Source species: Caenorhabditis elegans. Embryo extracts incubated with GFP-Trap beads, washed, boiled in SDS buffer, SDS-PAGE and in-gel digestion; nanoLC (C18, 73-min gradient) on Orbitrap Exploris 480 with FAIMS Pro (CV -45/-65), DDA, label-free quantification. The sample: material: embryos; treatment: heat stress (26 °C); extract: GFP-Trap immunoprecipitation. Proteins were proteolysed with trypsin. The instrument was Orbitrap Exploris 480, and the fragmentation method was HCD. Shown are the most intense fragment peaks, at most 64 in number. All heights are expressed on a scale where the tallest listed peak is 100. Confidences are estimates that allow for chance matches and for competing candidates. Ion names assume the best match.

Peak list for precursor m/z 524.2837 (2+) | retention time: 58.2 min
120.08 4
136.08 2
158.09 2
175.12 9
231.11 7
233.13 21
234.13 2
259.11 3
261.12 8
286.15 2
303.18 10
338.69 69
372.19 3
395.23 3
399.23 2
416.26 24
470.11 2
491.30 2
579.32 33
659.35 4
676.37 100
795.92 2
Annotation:
175.12: y1 +R
303.18: y2 +Q
416.26: y3 +L
579.32: y4 +Y
676.37: y5 +P
338.69: y5^2+
395.23: y6^2+ +L
259.11: b2 +[Gln->pyro-Glu]-QF
372.19: b3 +L
158.09: y1-NH3
286.15: y2-NH3
399.23: y3-NH3
659.35: y5-NH3
231.11: a2
233.13: internal PY-CO
261.12: internal PY
120.08: imm(F)
136.08: imm(Y)
Top hit: [Gln->pyro-Glu]-QFLPYLQR
Confidence: high
Modifications: cyclisation to pyroglutamate on the N-terminus
Formula: C51H74N12O12
Theoretical neutral mass: 1046.5549 Da
Precursor error: -2.0 ppm
Matched intensity: 97%
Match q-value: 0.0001
Source protein: Staphylococcal nuclease domain-containing protein 1 (tsn-1, Q19328)
Position in protein: 515-522
Order not fixed by the main ion series: Q1-F2